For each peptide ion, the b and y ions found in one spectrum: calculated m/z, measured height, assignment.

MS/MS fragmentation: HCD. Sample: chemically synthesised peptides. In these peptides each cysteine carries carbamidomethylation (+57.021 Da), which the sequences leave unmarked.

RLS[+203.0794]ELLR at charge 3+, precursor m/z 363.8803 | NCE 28
175.119	100	y1
288.203	5	y2
401.287	12	y3

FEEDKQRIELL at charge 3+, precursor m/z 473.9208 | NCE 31
132.102	82	y1
245.186	18	y2
277.118	45	b2
406.161	8	b3
467.225	37	b7²⁺
521.188	7	b4
523.767	13	b8²⁺
572.322	10	y9²⁺
588.288	100	b9²⁺
636.843	17	y10²⁺
643.414	10	y5
644.830	18	b10²⁺
771.472	17	y6
1175.569	14	b9

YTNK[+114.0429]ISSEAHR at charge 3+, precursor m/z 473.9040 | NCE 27
156.593	2	y2²⁺
175.119	11	y1
256.632	2	y4²⁺
265.118	21	b2
300.148	10	y5²⁺
311.153	7	b4²⁺
312.178	12	y2
343.664	19	y6²⁺
383.215	30	y3
400.206	6	y7²⁺
411.211	5	b6²⁺
512.258	22	y4
521.275	17	y8²⁺
578.297	49	y9²⁺
599.290	46	y5
621.299	23	b4
628.821	44	y10²⁺
686.322	100	y6
734.383	8	b5
799.406	25	y7
821.415	3	b6
1041.544	2	y8

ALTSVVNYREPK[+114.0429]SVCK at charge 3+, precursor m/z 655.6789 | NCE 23
185.128	15	b2
286.176	7	b3
307.143	1	y2
373.208	1	b4
472.277	2	b5
640.824	3	y9²⁺
697.846	10	y10²⁺
747.380	42	y11²⁺
796.914	15	y12²⁺
832.435	2	y6
840.430	39	y13²⁺
890.954	100	y14²⁺
947.496	1	y15²⁺

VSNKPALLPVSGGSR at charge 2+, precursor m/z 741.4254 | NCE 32
175.119	5	y1
187.108	3	b2
301.151	3	b3
330.177	7	y7²⁺
429.246	3	b4
463.226	1	y5
526.298	1	b5
527.306	1	y11²⁺
591.354	4	y12²⁺
659.347	25	y7
691.891	2	y14²⁺
710.420	2	b7
772.431	8	y8
823.504	3	b8
885.515	6	y9
956.552	7	y10
1053.605	100	y11
1181.700	1	y12